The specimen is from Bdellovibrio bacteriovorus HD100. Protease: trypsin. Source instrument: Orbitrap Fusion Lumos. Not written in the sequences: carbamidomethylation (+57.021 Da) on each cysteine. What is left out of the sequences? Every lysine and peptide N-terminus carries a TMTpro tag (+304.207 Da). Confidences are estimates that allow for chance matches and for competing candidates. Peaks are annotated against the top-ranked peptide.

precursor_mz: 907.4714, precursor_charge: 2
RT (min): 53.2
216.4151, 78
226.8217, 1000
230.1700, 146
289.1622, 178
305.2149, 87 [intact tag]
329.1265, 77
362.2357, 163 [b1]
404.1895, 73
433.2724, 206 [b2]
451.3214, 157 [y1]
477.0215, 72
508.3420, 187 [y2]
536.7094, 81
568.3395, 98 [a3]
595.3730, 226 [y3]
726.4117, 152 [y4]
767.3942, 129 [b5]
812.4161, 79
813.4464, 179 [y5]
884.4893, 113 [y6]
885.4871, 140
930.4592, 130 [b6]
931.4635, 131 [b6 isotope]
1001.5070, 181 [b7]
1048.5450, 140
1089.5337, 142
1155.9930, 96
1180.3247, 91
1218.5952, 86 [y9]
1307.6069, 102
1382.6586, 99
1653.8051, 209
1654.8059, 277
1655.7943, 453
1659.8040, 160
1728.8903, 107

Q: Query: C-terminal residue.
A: Lysine (K)

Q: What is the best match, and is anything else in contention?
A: GAYGNYASMSGK [very strong]

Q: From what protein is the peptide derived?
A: Uncharacterized protein (Bd1160, Q6MNS7), residues 191 to 202.

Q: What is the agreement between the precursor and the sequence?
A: The mass error is -2.4 ppm, as the calculated m/z is 907.4736.